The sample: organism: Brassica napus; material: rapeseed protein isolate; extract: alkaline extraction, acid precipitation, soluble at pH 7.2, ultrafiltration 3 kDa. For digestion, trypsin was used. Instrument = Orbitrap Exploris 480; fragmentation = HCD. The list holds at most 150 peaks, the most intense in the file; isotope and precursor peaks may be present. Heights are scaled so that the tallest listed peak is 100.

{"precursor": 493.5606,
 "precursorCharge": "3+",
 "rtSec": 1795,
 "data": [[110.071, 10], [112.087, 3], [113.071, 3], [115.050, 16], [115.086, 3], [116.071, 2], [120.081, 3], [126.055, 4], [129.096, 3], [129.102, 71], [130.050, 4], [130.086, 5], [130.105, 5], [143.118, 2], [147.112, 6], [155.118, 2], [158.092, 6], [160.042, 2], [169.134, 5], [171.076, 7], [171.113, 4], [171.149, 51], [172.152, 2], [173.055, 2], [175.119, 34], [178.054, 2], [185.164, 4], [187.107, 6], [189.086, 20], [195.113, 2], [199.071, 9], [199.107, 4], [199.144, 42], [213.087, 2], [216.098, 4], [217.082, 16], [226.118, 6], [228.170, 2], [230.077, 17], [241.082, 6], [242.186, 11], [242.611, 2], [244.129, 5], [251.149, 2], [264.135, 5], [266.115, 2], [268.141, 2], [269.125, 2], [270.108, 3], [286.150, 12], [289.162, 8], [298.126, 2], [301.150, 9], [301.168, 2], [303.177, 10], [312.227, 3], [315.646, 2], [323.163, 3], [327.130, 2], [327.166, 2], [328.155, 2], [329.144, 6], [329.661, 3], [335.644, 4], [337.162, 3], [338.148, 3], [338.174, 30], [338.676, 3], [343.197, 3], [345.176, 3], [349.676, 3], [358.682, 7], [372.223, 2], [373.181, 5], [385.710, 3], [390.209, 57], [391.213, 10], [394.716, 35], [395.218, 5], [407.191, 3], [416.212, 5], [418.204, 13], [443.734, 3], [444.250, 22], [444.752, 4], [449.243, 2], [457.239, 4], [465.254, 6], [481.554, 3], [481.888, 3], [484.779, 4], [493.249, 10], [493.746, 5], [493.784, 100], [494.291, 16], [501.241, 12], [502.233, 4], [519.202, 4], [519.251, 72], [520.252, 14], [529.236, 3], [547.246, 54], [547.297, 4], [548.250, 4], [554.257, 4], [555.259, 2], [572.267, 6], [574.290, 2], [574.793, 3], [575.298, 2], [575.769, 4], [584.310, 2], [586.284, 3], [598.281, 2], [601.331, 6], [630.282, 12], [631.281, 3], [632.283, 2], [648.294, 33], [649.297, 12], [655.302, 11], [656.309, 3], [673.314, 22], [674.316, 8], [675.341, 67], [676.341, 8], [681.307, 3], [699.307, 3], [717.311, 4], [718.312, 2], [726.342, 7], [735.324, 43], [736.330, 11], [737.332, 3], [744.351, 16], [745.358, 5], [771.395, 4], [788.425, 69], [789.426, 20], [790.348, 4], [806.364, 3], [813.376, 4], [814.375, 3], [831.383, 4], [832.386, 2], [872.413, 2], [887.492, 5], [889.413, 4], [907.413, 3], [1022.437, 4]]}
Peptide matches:
1. GGDVKDTASEESQR, 99%
PTMs: none | Elemental formula: C57H95N19O27 | Explained intensity: 37% | Protein: (rape) hypothetical protein (DARMORV10_C04P69790.1, A0A816K7S8) | Position in protein: 262-275 | Protein's organism: Brassica napus | Observed mass: 1477.660 Da
Ions assigned: imm R-NH3 = 112.087 | b2 = 115.050 | y1-NH3 = 158.092 | y1 = 175.119 | b3 = 230.077 | y2-NH3 = 286.150 | a4 = 301.150 | y2 = 303.177 | y5-H2O 2+ = 315.646 | int(KDT-H2O) = 327.166 | b7-H2O 2+ = 328.155 | b4 = 329.144 | b7 2+ = 337.162 | int(DVK) = 343.197 | int(KDT) = 345.176 | y3-NH3 = 373.181 | y3 = 390.209 | y3 M+1 = 391.213 | b9-H2O 2+ = 407.191 | int(KDTA) = 416.212 | b5 = 457.239 | y4-H2O = 501.241 | y4 = 519.251 | y4 M+1 = 520.252 | b6-H2O = 554.257 | b6-H2O M+1 = 555.259 | b6 = 572.267 | y10 2+ = 575.769 | y5-H2O = 630.282 | y5-H2O M+1 = 631.281 | y5-H2O M+2 = 632.283 | y5 = 648.294 | y5 M+1 = 649.297 | b7-H2O = 655.302 | b7-H2O M+1 = 656.309 | b7 = 673.314 | b7 M+1 = 674.316 | y6-H2O = 717.311 | y6-H2O M+1 = 718.312 | b8-H2O = 726.342 | y6 = 735.324 | y6 M+1 = 736.330 | y6 M+2 = 737.332 | b8 = 744.351 | b8 M+1 = 745.358 | y7 = 806.364 | b9-H2O = 813.376 | b9-H2O M+1 = 814.375 | b9 = 831.383 | b9 M+1 = 832.386 | y8 = 907.413 | y9 = 1022.437